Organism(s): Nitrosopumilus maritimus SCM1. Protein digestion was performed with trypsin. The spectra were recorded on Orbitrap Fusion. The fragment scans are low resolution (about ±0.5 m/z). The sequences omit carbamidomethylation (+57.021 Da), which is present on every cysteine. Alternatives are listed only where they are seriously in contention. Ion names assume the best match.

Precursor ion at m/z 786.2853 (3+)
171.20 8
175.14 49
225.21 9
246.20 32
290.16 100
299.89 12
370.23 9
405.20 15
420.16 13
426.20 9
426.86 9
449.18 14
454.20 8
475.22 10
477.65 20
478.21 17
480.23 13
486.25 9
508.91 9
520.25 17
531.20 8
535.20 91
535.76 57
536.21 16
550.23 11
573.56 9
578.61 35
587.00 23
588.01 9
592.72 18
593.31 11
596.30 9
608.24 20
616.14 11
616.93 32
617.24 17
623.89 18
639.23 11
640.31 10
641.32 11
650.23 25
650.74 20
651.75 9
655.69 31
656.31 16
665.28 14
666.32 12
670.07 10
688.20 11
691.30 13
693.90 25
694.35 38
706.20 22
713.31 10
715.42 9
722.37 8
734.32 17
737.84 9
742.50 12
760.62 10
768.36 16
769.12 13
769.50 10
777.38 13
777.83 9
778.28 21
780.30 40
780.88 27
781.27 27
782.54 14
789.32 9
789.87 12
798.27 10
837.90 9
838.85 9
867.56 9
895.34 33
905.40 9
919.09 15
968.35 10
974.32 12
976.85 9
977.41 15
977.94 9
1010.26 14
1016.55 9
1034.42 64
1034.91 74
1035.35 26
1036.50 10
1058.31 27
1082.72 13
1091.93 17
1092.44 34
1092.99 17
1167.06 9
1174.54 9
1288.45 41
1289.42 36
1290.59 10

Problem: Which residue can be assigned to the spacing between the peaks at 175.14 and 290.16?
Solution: The two peaks differ by 115.02; this matches aspartate (D), residue mass 115.03.

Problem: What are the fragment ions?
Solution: {"175.14": "y1", "290.16": "y2", "405.20": "y3", "520.25": "y4", "798.27": "y6", "535.20": "y8++", "592.72": "y9++", "650.23": "y10++", "789.32": "y12++", "867.56": "y13++", "616.93": "y14+++", "655.69": "y15+++", "1058.31": "b8", "1288.45": "b10", "976.85": "b15++", "1034.42": "b16++", "1091.93": "b17++", "1289.42": "b10 iso1"}

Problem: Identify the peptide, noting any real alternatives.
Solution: YDDDDRYDDDDRYDDDDR (99%)

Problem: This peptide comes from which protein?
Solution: Periplasmic ligand-binding sensor protein (Nmar_0363, A9A475), residues 37 to 54.

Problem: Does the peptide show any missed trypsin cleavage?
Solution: 2: after R6 and R12.

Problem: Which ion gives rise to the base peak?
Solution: m/z 290.16 is y2: the last 2 residues (DR), charge 1+.

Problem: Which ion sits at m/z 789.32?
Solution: It is y12++ at m/z 789.32: the last 12 residues (YDDDDRYDDDDR), charge 2+.